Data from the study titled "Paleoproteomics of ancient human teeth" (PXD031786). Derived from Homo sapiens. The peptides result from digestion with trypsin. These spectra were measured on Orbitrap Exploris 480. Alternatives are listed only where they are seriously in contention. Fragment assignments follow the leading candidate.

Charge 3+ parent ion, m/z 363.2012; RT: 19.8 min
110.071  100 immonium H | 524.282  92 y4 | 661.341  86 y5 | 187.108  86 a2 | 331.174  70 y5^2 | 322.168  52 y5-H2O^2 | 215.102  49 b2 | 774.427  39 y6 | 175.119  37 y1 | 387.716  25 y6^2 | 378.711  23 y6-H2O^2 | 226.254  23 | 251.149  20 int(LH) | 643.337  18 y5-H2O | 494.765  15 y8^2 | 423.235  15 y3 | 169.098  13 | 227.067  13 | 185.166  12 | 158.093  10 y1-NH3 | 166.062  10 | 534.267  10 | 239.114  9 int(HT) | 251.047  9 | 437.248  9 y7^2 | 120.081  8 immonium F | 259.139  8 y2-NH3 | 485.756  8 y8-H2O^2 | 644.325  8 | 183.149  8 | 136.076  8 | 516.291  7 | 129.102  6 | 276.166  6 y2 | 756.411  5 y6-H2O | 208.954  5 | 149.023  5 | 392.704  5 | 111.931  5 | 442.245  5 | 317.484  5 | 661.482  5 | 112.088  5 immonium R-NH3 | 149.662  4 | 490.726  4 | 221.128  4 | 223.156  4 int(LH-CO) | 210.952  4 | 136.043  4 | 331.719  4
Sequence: VDVLHTFTR
P(correct): 0.99
Monoisotopic mass: 1086.5822 Da
Precursor error: -0.4 ppm
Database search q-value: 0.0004
Protein match: Lipoprotein lipase (LPL, P06858)
Residues: 206-214
Taxon: Homo sapiens
Precursor neutral mass: 1086.582 Da